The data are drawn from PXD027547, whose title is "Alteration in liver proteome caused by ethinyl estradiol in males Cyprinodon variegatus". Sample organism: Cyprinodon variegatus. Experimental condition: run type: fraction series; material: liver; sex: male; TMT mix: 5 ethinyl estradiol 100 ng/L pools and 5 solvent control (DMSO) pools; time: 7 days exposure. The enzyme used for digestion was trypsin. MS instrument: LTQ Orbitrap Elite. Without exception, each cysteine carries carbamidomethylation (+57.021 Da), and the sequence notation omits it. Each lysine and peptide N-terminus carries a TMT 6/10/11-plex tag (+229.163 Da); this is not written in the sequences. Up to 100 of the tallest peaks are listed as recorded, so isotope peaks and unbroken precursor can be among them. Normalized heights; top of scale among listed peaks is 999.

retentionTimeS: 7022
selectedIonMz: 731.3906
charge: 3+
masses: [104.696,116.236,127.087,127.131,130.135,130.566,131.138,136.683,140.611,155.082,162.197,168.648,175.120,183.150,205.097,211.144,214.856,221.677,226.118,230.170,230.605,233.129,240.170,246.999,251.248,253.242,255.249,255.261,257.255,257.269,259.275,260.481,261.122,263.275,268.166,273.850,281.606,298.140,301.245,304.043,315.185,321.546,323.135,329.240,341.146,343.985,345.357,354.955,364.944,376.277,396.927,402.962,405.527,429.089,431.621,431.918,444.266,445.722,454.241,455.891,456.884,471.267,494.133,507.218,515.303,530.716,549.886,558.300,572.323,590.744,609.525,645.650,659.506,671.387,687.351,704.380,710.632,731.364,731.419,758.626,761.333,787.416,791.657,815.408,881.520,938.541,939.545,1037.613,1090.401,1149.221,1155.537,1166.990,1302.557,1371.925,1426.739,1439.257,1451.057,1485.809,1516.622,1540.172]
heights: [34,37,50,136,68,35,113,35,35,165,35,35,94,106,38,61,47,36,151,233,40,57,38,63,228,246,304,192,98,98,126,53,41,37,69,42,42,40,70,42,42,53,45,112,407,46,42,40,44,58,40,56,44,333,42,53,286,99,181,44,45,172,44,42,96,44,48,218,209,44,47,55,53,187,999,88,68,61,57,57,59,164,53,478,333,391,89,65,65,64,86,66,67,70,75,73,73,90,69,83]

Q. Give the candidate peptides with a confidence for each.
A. VN[Deamidated]AGDQPGADVGPLISPQAR
ID confidence: 0.99

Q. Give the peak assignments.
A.
687.351,b5
815.408,b6
341.146,DQP internal
938.541,y9
881.520,y8
444.266,b2
230.170,cleaved tag
558.300,y5
572.323,b4
671.387,y6
454.241,y4-NH3
471.267,y4
787.416,a6
226.118,PGA internal
127.131,tag reporter
131.138,tag reporter
329.240,b1
515.303,b3
175.120,y1
939.545,y9 isotope
301.245,a1
268.166,GPL internal
130.135,tag reporter
1037.613,y10

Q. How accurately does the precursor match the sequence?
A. Since the calculated m/z is 731.3885, the error works out to +2.9 ppm.

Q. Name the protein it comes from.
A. Methylmalonate-semialdehyde/malonate-semialdehyde dehydrogenase [acylating], mitochondrial (A0A3Q2EJU0), residues 336 to 355.